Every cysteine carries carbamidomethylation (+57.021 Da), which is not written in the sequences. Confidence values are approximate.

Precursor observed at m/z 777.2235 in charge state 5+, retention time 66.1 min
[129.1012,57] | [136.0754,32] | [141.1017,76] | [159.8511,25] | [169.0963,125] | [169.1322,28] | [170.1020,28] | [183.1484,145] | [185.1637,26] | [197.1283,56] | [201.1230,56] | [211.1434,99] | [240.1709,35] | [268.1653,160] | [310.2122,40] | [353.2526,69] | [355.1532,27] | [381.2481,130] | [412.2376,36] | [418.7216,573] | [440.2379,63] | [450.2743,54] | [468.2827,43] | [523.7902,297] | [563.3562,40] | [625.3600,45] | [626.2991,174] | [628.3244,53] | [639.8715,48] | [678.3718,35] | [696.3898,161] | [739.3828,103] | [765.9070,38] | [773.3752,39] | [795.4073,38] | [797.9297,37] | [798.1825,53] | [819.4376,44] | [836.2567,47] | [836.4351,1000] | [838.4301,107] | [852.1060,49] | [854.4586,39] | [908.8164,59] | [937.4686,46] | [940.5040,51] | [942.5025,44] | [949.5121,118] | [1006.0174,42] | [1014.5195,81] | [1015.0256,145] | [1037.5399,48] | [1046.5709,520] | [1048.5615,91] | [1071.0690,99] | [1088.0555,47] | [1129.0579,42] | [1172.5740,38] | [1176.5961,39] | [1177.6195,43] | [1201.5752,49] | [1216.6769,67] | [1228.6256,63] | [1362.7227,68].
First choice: APVLSIDPPVHEVEQGIDAKWSLALGLPLPLGEHAGR - 90%
Modified residues: none
Elemental formula: C177H281N47O51
Precursor mass error: -0.7 ppm
Intensity explained: 70%
Bond coverage: 13 of 36
From protein: Enhancer of mRNA-decapping protein 3 (EDC3, Q96F86)
Species: Homo sapiens
Stretches of unproven order: A1-P2, I6-D7, P8-K20, W21-L25, G26-L27, G32-E33, H34-R37
Fragment annotation:
836.4351,y8
418.7216,y8++
1046.5709,y10
523.7902,y10++
626.2991,y6
696.3898,b7
268.1653,b3
183.1484,internal LP-CO
381.2481,b4
169.0963,b2
949.5121,y9
739.3828,y7
211.1434,internal LP
1048.5615,b20++
141.1017,a2
353.2526,a4
1216.6769,y12
440.2379,y4
197.1283,internal PV
201.1230,internal LS
450.2743,b5-H2O
468.2827,b5
563.3562,b6-H2O
310.2122,internal PVL
1176.5961,b22-NH3++
240.1709,a3
170.1020,b2 13C
169.1322,internal PV-CO

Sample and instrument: The specimen is from Homo sapiens. Sample details: strain: HAP1; material: cells; genotype: ADO knockout, transfected with JUNB-FLAG plasmid; health: chronic myelogenous leukemia derived cell line; treatment: non-targeting control siRNA; dose: 25 nM siRNA; medium: IMDM; extract: JUNB-FLAG immunoprecipitation (Flag-Trap), Arg-C digest. MS instrument: Orbitrap Eclipse | fragmentation: HCD.